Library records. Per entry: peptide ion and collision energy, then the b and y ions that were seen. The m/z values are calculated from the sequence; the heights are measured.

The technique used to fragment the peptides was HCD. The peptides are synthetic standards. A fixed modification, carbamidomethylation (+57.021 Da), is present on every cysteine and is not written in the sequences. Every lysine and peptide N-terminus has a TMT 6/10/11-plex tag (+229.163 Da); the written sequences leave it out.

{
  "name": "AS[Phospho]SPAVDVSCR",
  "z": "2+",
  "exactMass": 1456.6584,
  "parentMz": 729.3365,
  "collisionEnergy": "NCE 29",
  "masses": [175.119, 301.207, 335.150, 422.182, 468.206, 521.250, 555.238, 636.277, 652.290, 723.328, 806.383, 822.396, 903.435, 937.423, 990.467, 1036.491, 1157.466],
  "heights": [160, 270, 40, 90, 230, 999, 100, 110, 20, 50, 30, 80, 310, 280, 370, 60, 20],
  "assignment": ["y1", "b1", "y2", "y3", "b2", "y4", "b3", "y5", "b4", "b5", "y7", "b6", "y8", "b7", "y9", "b8", "y10"]
}

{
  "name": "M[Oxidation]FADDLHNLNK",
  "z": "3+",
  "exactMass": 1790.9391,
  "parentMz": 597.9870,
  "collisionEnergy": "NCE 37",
  "masses": [376.276, 377.206, 427.756, 484.298, 490.319, 524.274, 538.258, 541.811, 595.279, 603.403, 651.821, 708.378, 710.338, 717.446, 825.365, 854.505, 938.449],
  "heights": [350, 70, 350, 90, 799, 120, 120, 30, 120, 669, 10, 20, 70, 999, 579, 80, 340],
  "assignment": ["y1", "b1", "y5 2+", "y6 2+", "y2", "b2", "b7 2+", "y7 2+", "b8 2+", "y3", "b9 2+", "y10 2+", "b4", "y4", "b5", "y5", "b6"]
}

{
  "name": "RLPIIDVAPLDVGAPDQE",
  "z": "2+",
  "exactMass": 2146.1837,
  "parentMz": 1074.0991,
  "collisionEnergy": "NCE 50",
  "masses": [148.060, 276.119, 386.271, 391.146, 488.199, 499.355, 596.408, 709.492, 716.940, 822.576, 937.603, 1036.672, 1107.709, 1432.873],
  "heights": [97, 97, 999, 48, 113, 145, 48, 161, 16, 64, 853, 81, 48, 32],
  "assignment": ["y1", "y2", "b1", "y3", "y4", "b2", "b3", "b4", "b11 2+", "b5", "b6", "b7", "b8", "b11"]
}

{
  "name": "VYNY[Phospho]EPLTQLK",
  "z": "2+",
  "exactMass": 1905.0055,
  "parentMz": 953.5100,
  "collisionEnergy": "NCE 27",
  "masses": [329.239, 376.276, 489.360, 492.302, 606.345, 617.418, 718.466, 789.394, 849.375, 928.603, 978.417, 1057.646, 1188.554, 1289.602, 1300.675, 1414.718, 1417.660, 1530.744, 1577.781],
  "heights": [949, 789, 370, 460, 190, 290, 360, 60, 190, 999, 949, 210, 320, 80, 110, 310, 120, 380, 689],
  "assignment": ["b1", "y1", "y2", "b2", "b3", "y3", "y4", "y10 2+", "b4", "y6", "b5", "y7", "b7", "b8", "y8", "y9", "b9", "b10", "y10"]
}

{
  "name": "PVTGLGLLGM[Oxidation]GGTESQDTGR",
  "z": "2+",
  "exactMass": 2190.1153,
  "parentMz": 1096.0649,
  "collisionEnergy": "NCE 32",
  "masses": [175.119, 232.140, 327.223, 333.188, 426.291, 448.215, 527.339, 576.274, 584.361, 663.306, 697.445, 754.466, 792.348, 867.550, 950.417, 980.634, 1007.439, 1037.656, 1184.691, 1211.496, 1324.580, 1494.685],
  "heights": [122, 100, 33, 999, 455, 78, 366, 67, 255, 289, 389, 289, 44, 411, 44, 389, 133, 122, 67, 67, 55, 78],
  "assignment": ["y1", "y2", "b1", "y3", "b2", "y4", "b3", "y5", "b4", "y6", "b5", "b6", "y7", "b7", "y9", "b8", "y10", "b9", "b10", "y12", "y13", "y15"]
}

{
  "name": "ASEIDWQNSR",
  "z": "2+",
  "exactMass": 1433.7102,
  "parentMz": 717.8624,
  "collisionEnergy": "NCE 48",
  "masses": [175.119, 262.151, 301.207, 376.194, 388.239, 504.252, 517.282, 630.366, 690.332, 745.393, 805.359, 918.443],
  "heights": [629, 220, 480, 110, 380, 90, 959, 180, 649, 999, 30, 50],
  "assignment": ["y1", "y2", "b1", "y3", "b2", "y4", "b3", "b4", "y5", "b5", "y6", "y7"]
}

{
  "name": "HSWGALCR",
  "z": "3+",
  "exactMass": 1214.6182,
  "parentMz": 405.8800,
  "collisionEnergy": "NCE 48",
  "masses": [168.078, 175.119, 184.118, 227.634, 335.150, 349.185, 367.229, 448.234, 454.261, 519.271, 576.292, 697.362, 762.372],
  "heights": [20, 669, 350, 60, 370, 10, 999, 190, 290, 120, 410, 20, 20],
  "assignment": ["y2 2+", "y1", "b1 2+", "b2 2+", "y2", "b4 2+", "b1", "y3", "b2", "y4", "y5", "b4", "y6"]
}

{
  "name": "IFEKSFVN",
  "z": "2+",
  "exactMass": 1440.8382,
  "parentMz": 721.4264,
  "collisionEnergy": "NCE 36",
  "masses": [343.254, 488.815, 490.323, 532.331, 605.865, 619.365, 655.400, 823.488, 952.530, 976.623, 1063.655, 1099.599],
  "heights": [549, 260, 230, 470, 999, 340, 559, 250, 140, 20, 20, 549],
  "assignment": ["b1", "b4 2+", "b2", "b5 2+", "b6 2+", "b3", "b7 2+", "y5", "y6", "b4", "b5", "y7"]
}